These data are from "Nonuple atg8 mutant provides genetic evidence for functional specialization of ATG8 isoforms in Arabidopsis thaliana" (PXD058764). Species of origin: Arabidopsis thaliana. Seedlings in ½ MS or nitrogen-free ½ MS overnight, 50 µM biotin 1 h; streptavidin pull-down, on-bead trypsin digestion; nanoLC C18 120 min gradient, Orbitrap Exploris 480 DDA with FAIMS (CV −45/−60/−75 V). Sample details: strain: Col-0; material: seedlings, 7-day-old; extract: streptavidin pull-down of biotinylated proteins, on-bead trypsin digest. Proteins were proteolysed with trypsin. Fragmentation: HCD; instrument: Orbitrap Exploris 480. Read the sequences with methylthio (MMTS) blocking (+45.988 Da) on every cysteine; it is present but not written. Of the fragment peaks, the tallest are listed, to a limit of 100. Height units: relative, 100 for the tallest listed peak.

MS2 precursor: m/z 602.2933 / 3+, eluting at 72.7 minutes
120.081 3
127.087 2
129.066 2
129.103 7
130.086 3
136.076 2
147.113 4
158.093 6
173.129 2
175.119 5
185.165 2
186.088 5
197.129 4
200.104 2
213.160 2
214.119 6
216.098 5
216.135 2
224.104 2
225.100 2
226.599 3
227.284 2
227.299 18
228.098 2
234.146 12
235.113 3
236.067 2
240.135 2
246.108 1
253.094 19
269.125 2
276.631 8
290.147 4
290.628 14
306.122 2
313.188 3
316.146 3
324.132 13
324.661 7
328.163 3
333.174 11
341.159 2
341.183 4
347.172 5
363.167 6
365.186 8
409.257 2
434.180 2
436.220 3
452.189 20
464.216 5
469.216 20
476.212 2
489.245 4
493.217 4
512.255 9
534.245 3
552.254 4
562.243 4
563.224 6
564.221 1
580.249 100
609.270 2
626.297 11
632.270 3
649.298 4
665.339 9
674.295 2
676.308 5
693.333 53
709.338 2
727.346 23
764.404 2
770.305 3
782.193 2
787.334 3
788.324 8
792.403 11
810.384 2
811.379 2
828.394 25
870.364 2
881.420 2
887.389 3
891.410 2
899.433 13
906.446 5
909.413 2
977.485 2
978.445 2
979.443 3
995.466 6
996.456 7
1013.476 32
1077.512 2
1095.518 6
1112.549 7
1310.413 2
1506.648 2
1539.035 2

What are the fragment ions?
y1 +K (147.11), y2 +S (234.15), y3 +M (365.19), y4 +F (512.26), y5 +N (626.30), y6 +T (727.35), y7 +T (828.39), y8 +A (899.43), y9 +N (1013.48), y10 +V (1112.55), b2 +DH (253.09), b3 +A (324.13), b4 +Q (452.19), b4^2 (226.60), b5 +Q (580.25), b5^2 (290.63), b6 +I (693.33), b6^2 (347.17), b7 +V (792.40), b8 +N (906.45), b9 +A (977.49), b9^2 (489.25), y1-H2O (129.10), y1-NH3 (130.09), y2-H2O (216.14), y5-NH3 (609.27), y6-H2O (709.34), y7-H2O (810.38), y8-H2O (881.42), y9-H2O (995.47), y9-NH3 (996.46), y10-NH3 (1095.52), b3-H2O (306.12), b4-H2O (434.18), b5-H2O (562.24), b5-NH3 (563.22), b6-NH3 (676.31), a2 (225.10), a5 (552.25), a6 (665.34), a7 (764.40), int. NA-CO (158.09), int. IV-CO (185.17), int. NA (186.09), int. AQ (200.10), int. IV (213.16), int. VN (214.12), int. TN (216.10), int. AQQ (328.16), int. TNF (363.17), int. TTNF (464.22), imm F (120.08)

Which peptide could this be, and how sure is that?
DHAQQIVNATTNFMSK (near certain, 99%)

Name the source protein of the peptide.
Enhancer of mRNA-decapping protein 4 (VCS, Q9LTT8), residues 994 to 1009; it is shared, with other genes numbering 3.

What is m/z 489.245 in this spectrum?
The peak at m/z 489.245 is the ion b9^2, which here means the first 9 residues (DHAQQIVNA), charge 2+.

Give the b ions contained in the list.
b2, b3, b4, b5, b6, b7, b8 and b9.